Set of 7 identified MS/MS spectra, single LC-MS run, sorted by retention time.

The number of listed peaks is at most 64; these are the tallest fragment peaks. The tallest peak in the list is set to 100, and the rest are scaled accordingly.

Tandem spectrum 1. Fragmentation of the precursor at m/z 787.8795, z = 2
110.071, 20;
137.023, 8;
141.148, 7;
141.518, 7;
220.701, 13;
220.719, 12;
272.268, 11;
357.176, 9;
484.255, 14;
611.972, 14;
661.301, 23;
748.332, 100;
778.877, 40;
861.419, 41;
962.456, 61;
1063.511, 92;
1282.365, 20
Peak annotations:
y9: 661.301
y10: 748.332
y11: 861.419
y12: 962.456
y13: 1063.511
b4-H2O: 357.176
prec-H2O^2+: 778.877
imm H: 110.071
Proposed peptide: VSTSHTTISGGGSRGGGG
Reliability: 0.90
PTMs: none
Mass error: -0.0 ppm
Stretches of unproven order: V1-H5, G10-G18

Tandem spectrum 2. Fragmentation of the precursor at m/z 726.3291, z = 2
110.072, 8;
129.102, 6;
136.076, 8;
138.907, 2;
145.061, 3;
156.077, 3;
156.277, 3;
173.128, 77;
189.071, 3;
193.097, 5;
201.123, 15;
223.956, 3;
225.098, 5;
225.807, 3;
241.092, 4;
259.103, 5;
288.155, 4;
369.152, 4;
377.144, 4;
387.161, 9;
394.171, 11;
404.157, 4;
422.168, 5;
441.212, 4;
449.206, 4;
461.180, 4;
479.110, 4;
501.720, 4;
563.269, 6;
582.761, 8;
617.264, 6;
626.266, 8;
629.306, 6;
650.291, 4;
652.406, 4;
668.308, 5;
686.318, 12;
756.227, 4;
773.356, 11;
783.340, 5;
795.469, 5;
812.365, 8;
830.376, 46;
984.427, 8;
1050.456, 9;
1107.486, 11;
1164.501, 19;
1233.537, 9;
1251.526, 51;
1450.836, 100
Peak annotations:
y4: 387.161
y7: 629.306
y8: 686.318
y9: 773.356
y10: 830.376
y12: 1050.456
y13: 1107.486
y14: 1164.501
y14^2+: 582.761
y15: 1251.526
y15^2+: 626.266
b2: 201.123
b3: 288.155
y2-H2O: 145.061
y4-H2O: 369.152
y8-H2O: 668.308
y10-H2O: 812.365
y15-H2O: 1233.537
y15-H2O^2+: 617.264
b6-H2O: 441.212
a2: 173.128
int HS: 225.098
int SGGG: 259.103
imm H: 110.072
imm Y: 136.076
Proposed peptide: SISGGGYGSGGGKHSSG
Reliability: 0.99
PTMs: none
Mass error: -0.0 ppm
Stretches of unproven order: S1-I2, G6-Y7, G11-K13, H14-G17

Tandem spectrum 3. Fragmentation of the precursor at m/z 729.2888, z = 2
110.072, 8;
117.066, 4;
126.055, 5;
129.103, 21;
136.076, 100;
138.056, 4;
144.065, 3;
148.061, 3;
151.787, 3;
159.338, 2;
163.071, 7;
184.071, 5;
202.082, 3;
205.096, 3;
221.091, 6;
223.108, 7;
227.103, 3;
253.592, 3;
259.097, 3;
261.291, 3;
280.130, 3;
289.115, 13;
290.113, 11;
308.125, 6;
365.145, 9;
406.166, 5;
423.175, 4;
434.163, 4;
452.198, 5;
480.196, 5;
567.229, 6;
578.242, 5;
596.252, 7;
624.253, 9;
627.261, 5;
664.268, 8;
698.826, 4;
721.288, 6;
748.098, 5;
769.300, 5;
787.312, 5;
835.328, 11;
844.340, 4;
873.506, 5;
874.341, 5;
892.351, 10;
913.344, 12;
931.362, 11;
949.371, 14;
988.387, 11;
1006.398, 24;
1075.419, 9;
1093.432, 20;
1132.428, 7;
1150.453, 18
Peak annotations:
y2: 163.071
y7: 664.268
y8: 721.288
y10: 835.328
y11: 892.351
y12: 949.371
y13: 1006.398
y14: 1093.432
y15: 1150.453
b3: 308.125
b4: 365.145
b12: 931.362
b13: 988.387
b14: 1075.419
y3-H2O: 202.082
y11-H2O: 874.341
y15-H2O: 1132.428
b3-H2O: 290.113
b5-H2O: 434.163
b12-H2O: 913.344
a2: 117.066
a3: 280.130
int YG: 221.091
imm H: 110.072
imm Y: 136.076
Proposed peptide: GSYGSGGGGGGHGSYGSG
Reliability: 0.99
PTMs: none
Mass error: +1.9 ppm
Stretches of unproven order: G1-Y3, Y15-G16, S17-G18

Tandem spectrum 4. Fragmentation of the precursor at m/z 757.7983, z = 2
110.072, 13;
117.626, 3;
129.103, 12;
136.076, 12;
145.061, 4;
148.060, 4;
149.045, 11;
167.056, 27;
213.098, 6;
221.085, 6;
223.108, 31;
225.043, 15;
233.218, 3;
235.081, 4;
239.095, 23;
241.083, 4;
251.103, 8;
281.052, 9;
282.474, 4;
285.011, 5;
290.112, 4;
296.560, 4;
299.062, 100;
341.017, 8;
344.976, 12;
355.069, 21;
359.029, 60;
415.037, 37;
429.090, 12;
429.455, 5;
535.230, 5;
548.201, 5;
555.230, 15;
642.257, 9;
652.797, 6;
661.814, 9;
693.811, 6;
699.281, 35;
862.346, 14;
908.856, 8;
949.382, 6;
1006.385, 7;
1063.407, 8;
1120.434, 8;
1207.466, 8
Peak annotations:
y2: 213.098
y8: 555.230
y9: 642.257
y10: 699.281
y11: 862.346
y12: 949.382
y13: 1006.385
y14: 1063.407
y15: 1120.434
y16: 1207.466
b2: 251.103
b3-H2O: 290.112
b7-H2O: 548.201
a2: 223.108
imm H: 110.072
imm Y: 136.076
Proposed peptide: SYGSGGGSYGSGGGGGGHG
Reliability: 0.99
PTMs: none
Mass error: +0.2 ppm
Stretches of unproven order: S1-Y2, H18-G19

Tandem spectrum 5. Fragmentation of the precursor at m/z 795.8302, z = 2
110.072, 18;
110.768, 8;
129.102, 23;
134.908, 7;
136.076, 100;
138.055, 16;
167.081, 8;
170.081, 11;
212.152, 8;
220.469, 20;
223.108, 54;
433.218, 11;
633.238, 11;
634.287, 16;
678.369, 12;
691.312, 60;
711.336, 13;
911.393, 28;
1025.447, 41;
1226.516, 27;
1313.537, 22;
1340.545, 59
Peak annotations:
y5: 433.218
y8: 634.287
y9: 691.312
y11: 911.393
y13: 1025.447
y16: 1226.516
y18: 1340.545
a2: 223.108
imm Y: 136.076
Proposed peptide: SYGGGGSGGGYGGGSGSRGG
Reliability: 0.90
PTMs: none
Mass error: +0.2 ppm
Stretches of unproven order: S1-Y2, G5-S7, G10-Y11, G13-S15, G16-G20

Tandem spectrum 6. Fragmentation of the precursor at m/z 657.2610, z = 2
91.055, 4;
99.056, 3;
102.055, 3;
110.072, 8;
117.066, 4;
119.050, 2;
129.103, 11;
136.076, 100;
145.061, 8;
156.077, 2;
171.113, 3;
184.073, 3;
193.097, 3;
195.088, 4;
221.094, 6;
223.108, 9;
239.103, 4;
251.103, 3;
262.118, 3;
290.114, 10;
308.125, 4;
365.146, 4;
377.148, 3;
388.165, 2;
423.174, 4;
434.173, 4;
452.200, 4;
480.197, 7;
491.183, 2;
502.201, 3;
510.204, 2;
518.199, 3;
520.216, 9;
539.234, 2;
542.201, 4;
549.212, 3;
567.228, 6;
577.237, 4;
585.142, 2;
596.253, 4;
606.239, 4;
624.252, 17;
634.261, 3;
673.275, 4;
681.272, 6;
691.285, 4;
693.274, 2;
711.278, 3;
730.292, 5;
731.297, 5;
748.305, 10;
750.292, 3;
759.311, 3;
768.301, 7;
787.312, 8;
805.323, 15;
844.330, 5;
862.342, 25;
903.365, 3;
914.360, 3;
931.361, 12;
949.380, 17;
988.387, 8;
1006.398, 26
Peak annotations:
y2: 239.103
y5: 520.216
y6: 577.237
y7: 634.261
y8: 691.285
y9: 748.305
y10: 805.323
y11: 862.342
y12: 949.380
y13: 1006.398
b2: 145.061
b3: 308.125
b4: 365.146
b12: 931.361
b13: 988.387
y2-H2O: 221.094
y5-H2O: 502.201
y8-H2O: 673.275
y9-H2O: 730.292
y10-H2O: 787.312
y11-H2O: 844.330
b3-H2O: 290.114
b5-H2O: 434.173
a2: 117.066
int GH: 195.088
int SY-CO: 223.108
int SY: 251.103
imm H: 110.072
imm Y: 136.076
Proposed peptide: GSYGSGGGGGGHGSYG
Reliability: 0.99
PTMs: none
Mass error: +0.4 ppm
Stretches of unproven order: G1-S2, Y15-G16

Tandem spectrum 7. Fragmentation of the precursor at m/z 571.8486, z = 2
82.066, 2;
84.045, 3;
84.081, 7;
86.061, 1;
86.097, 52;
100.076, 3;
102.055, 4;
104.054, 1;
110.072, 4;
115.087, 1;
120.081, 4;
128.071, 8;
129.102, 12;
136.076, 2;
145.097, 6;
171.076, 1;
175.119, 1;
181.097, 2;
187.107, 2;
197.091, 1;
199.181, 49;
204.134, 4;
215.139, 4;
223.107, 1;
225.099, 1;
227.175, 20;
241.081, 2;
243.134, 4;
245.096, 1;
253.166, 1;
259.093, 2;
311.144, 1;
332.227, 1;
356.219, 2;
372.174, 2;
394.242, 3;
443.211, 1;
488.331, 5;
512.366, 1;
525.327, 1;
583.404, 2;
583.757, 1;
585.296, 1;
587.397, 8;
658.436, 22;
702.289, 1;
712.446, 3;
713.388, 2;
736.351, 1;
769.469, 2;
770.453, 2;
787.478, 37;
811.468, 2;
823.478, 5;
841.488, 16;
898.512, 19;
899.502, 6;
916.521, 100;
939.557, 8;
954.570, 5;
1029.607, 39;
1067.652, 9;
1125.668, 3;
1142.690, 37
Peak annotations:
y2: 204.134
y3: 332.227
y4: 488.331
y5: 587.397
y6: 658.436
y7: 787.478
y7^2+: 394.242
y8: 916.521
y9: 1029.607
b2: 227.175
b3: 356.219
b7: 811.468
b8: 939.557
b9: 1067.652
y2-NH3: 187.107
y7-H2O: 769.469
y7-NH3: 770.453
y8-H2O: 898.512
y8-NH3: 899.502
b9-H2O^2+: 525.327
a2: 199.181
prec: 1142.690
int LE-CO: 215.139
int EE-H2O: 241.081
int LE: 243.134
int EE: 259.093
int LEE: 372.174
int LEEA: 443.211
int VRKK: 512.366
imm E-H2O: 84.045
imm K-NH3: 84.081
imm L/I: 86.097
imm E: 102.055
Proposed peptide: LLEEAVRKKG
Reliability: 0.99
PTMs: none
Mass error: +0.6 ppm
Stretches of unproven order: none

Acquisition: Taxonomy: Homo sapiens. The study tests whether LC-MS/MS peptidomics of tooth enamel can estimate the sex of human remains by detecting X- and Y-chromosome amelogenin peptides. Teeth from 23 individuals of different archaeological age, preservation state and tooth generation (deciduous and permanent) were acid-etched and analysed. Two teeth were etched three times in succession; the others were etched once. Conditions of this sample: material: tooth enamel (archaeological remains). No protease was used to prepare these peptides. Instrument used: Q Exactive.